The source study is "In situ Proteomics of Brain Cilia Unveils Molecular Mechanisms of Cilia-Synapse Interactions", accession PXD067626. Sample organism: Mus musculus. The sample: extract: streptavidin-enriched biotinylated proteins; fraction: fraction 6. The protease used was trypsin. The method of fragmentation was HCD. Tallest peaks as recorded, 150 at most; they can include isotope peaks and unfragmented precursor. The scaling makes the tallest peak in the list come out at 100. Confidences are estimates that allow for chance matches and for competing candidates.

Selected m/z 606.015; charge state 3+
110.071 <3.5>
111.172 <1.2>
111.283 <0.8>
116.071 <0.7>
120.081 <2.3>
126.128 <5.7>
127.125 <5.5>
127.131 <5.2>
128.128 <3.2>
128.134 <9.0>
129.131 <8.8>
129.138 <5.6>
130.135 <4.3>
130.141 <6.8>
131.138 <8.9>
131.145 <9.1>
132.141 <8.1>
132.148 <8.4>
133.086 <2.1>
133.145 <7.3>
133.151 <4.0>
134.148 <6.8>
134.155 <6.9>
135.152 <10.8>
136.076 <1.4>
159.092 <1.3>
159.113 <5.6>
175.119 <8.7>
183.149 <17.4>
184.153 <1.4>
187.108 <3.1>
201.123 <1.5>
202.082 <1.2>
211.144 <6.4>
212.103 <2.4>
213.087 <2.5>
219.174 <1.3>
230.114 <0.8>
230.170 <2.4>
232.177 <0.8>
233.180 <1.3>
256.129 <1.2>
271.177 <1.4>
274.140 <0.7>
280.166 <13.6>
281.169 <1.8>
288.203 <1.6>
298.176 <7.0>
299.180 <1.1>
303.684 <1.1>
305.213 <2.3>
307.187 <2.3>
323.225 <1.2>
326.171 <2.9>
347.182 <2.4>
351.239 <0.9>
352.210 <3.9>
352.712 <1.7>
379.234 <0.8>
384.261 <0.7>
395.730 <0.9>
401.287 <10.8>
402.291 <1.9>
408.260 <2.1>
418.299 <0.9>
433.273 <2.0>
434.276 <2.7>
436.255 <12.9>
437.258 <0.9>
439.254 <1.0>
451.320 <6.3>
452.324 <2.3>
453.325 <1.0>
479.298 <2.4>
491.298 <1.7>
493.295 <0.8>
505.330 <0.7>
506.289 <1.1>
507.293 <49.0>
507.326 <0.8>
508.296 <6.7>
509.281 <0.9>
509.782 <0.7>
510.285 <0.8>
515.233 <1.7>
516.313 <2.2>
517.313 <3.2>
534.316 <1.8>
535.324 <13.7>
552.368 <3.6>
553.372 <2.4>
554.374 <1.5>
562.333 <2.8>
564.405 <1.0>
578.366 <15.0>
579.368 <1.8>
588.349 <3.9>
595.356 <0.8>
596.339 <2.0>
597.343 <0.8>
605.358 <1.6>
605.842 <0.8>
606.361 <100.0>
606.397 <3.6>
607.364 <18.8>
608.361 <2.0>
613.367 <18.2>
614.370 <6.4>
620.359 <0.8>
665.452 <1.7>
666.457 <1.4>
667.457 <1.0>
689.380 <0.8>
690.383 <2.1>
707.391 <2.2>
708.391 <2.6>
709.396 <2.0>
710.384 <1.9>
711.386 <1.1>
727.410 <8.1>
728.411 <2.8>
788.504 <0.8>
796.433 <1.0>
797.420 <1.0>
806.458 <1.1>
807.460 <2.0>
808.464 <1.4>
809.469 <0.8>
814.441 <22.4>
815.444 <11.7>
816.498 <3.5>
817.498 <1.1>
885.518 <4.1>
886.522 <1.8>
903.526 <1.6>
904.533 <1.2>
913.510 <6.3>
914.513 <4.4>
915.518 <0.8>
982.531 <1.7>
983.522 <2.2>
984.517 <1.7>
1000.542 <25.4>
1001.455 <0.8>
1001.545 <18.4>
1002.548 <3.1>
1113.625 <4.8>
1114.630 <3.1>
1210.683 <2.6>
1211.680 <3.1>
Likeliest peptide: [TMTpro]-MAVPISVSNPDLLR (99%)
PTMs: a TMTpro tag on the N-terminus
Molecular formula: C74[13C]7H139N19[15N]2O23S
Calculated mass: 1815.0249 Da
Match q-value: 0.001
From protein: Acetyl-CoA carboxylase 2 (Acacb, E9Q4Z2)
Protein positions: 1325-1338
Taxon: Mus musculus
Neutral mass: 1815.023 Da
Labelled peaks: 126.128 tag reporter; 127.125 tag reporter; 127.131 tag reporter; 128.128 tag reporter; 128.134 tag reporter; 129.131 tag reporter; 129.138 tag reporter; 130.135 tag reporter; 130.141 tag reporter; 131.138 tag reporter; 131.145 tag reporter; 132.141 tag reporter; 132.148 tag reporter; 133.145 tag reporter; 133.151 tag reporter; 134.148 tag reporter; 134.155 tag reporter; 135.152 tag reporter; 159.113 int SV-CO; 175.119 y1; 183.149 int PI-CO; 184.153 int PI-CO M+1; 187.108 int SV; 201.123 int IS; 202.082 int SN; 211.144 int PI; 212.103 int NP; 213.087 int PD; 256.129 int SVS-H2O; 271.177 y2-NH3; 274.140 int SVS; 280.166 int PIS-H2O; 281.169 int PIS-H2O M+1; 288.203 y2; 298.176 int PIS; 299.180 int PIS M+1; 305.213 whole tag; 307.187 y5^2; 326.171 int PDL; 384.261 y3-NH3; 401.287 y3; 402.291 y3 M+1; 408.260 a1; 436.255 b1; 437.258 b1 M+1; 439.254 int PDLL; 479.298 a2; 507.293 b2; 508.296 b2 M+1; 516.313 y4; 578.366 a3; 579.368 a3 M+1; 588.349 b3-H2O; 595.356 y5-H2O; 596.339 y5-NH3; 597.343 y5-NH3 M+1; 613.367 y5; 614.370 y5 M+1; 710.384 y6-NH3; 711.386 y6-NH3 M+1; 727.410 y6; 728.411 y6 M+1; 788.504 a5; 796.433 y7-H2O; 797.420 y7-NH3; 814.441 y7; 815.444 y7 M+1; 816.498 b5; 817.498 b5 M+1; 885.518 b6-H2O; 886.522 b6-H2O M+1; 903.526 b6; 904.533 b6 M+1; 913.510 y8; 914.513 y8 M+1; 915.518 y8 M+2; 982.531 y9-H2O; 983.522 y9-NH3; 984.517 y9-NH3 M+1; 1000.542 y9; 1001.545 y9 M+1; 1002.548 y9 M+2; 1113.625 y10; 1114.630 y10 M+1; 1210.683 y11; 1211.680 y11 M+1